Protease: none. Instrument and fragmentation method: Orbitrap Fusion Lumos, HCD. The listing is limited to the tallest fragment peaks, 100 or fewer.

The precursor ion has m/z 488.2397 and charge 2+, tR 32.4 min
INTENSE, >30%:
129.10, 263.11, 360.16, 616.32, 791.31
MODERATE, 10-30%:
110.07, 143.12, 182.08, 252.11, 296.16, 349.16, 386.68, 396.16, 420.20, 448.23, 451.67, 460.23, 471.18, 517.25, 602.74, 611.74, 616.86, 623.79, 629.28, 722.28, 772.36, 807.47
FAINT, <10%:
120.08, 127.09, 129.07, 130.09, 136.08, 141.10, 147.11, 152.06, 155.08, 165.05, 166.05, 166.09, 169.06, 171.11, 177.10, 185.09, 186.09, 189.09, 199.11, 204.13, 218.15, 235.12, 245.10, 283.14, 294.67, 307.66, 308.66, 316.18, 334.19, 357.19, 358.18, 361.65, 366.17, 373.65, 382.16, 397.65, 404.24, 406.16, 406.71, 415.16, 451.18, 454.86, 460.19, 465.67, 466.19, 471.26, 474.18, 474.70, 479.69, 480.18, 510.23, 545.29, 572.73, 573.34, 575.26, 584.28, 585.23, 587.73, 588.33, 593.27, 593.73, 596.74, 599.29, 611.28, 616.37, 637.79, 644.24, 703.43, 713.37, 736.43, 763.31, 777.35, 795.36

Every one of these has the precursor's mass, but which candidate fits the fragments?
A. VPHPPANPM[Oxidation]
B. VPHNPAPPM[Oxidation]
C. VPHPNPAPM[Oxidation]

Best fit: B

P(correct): 0.99
Matched peaks: 360.16 is y3, 263.11 is y2, 616.32 is b6, 296.16 is y3-CH4SO, 420.20 is internal-HNPA, 448.23 is b4, 517.25 is internal-PHNPA, 349.16 is internal-PHN, 110.07 is Imm-H, 166.05 is y1, 308.66 is b6^2, 588.33 is a6, 199.11 is y2-CH4SO, 713.37 is b7, 334.19 is b3, 357.19 is b7^2, 545.29 is b5, 599.29 is b6-NH3, 283.14 is internal-NPA, 316.18 is b3-H2O, 245.10 is y2-H2O